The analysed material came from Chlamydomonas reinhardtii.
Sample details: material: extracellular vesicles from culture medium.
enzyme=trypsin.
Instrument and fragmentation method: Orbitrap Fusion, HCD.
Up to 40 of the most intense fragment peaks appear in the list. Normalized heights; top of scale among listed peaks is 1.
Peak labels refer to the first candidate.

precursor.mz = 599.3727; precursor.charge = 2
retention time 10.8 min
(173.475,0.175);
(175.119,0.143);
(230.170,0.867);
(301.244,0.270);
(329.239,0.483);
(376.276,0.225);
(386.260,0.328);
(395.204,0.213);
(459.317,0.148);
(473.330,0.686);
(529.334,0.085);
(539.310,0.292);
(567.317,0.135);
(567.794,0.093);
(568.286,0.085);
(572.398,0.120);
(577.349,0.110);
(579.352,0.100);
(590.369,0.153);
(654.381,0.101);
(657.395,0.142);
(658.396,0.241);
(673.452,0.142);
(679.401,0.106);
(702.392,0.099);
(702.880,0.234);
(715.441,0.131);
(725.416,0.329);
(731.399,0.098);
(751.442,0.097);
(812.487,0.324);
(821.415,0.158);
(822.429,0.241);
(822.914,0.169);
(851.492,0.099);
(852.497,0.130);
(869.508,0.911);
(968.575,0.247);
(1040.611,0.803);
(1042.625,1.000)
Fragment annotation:
- y8, 869.508
- cleaved tag, 230.170
- y2, 473.330
- b1, 329.239
- b7, 725.416
- b2, 386.260
- y7, 812.487
- a1, 301.244
- y1, 376.276
- p-H2O^2, 590.369
- y6, 715.441
- b6, 654.381
- b5-H2O, 579.352
Call: (tmt)-VGPGGGAPK(tmt), probability 99%
Mods: a TMT 6/10/11-plex tag on the N-terminus and a TMT 6/10/11-plex tag on K9
Theoretical neutral mass: 1196.7283 Da
Precursor mass error: +2.1 ppm
Explained intensity: 47%
Cleavages seen: 6 of 8
Protein's organism: Chlamydomonas reinhardtii
Neutral mass: 1196.731 Da
Residues whose order the peaks leave open: none